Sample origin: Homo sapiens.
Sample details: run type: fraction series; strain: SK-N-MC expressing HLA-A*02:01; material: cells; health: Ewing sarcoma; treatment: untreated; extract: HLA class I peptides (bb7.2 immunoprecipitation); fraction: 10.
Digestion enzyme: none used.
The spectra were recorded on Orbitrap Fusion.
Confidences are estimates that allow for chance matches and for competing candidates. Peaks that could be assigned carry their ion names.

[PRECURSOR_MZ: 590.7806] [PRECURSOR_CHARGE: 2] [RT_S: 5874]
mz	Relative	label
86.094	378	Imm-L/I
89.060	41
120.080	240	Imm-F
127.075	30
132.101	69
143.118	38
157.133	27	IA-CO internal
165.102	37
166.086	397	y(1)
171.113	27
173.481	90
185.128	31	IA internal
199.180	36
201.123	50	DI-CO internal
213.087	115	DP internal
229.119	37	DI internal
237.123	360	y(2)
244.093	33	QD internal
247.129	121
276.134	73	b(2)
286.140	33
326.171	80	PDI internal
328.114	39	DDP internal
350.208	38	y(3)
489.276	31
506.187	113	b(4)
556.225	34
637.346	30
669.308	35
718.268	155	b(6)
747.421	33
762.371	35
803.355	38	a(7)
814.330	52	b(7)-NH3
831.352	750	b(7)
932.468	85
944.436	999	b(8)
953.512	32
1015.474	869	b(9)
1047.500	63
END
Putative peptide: FQDDPDIIAF
Probability: 0.99
Calculated mass: 1179.5448 Da | Error: +1.6 ppm | Share of listed intensity explained: 84% | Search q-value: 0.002 | Protein match: Dynactin subunit 4 (DCTN4, Q9UJW0) | Residues the ladder does not order: F1-Q2, P5-D6